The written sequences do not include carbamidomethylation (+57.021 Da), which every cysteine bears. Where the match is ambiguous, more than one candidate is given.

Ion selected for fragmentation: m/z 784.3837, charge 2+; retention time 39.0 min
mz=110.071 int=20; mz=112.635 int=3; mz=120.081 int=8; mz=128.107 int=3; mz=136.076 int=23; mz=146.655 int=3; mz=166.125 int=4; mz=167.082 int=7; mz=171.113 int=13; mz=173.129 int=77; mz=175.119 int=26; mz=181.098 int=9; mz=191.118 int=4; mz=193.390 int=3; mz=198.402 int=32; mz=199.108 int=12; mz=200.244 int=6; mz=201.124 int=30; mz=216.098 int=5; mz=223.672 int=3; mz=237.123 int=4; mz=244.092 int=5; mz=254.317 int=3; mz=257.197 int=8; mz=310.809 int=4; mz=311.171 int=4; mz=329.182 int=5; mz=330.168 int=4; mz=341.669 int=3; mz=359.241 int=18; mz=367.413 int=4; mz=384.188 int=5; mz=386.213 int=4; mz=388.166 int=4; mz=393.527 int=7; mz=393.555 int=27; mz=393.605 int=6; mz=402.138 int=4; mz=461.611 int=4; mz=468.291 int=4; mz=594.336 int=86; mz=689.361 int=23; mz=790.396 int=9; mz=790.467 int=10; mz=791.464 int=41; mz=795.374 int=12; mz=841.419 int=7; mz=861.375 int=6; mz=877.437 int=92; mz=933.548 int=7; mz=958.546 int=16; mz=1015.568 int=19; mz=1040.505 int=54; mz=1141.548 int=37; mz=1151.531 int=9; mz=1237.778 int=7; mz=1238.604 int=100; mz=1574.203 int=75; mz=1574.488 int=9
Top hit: SIEPTYSTTNDALR
Estimated confidence: secure, 99%
Molecular formula: C66H106N18O26
Calculated mass: 1566.7526 Da
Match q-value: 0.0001
Order taken from the database: S1-I2, T9-D11, A12-L13
Fragment assignments:
ion	m/z
imm(Y)	136.076
int. PT-CO	171.113
a2	173.129
y1	175.119
int. PT-H2O	181.098
int. PT	199.108
b2	201.124
int. TN	216.098
b3	330.168
y3	359.241
y6	689.361
y7	790.396
y8	877.437
y9	1040.505
y10	1141.548
y11	1238.604

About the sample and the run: Material from Schistosoma mansoni was analysed. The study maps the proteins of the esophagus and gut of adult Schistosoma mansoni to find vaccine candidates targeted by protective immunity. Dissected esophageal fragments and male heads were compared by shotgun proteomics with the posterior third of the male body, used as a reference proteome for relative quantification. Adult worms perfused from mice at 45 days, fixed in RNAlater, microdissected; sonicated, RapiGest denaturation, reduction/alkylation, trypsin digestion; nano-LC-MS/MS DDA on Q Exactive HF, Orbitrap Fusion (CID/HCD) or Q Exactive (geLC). Recorded for this sample: material: esophageal fragment; time: adult, 45 days after mouse infection. Cleavage enzyme: trypsin.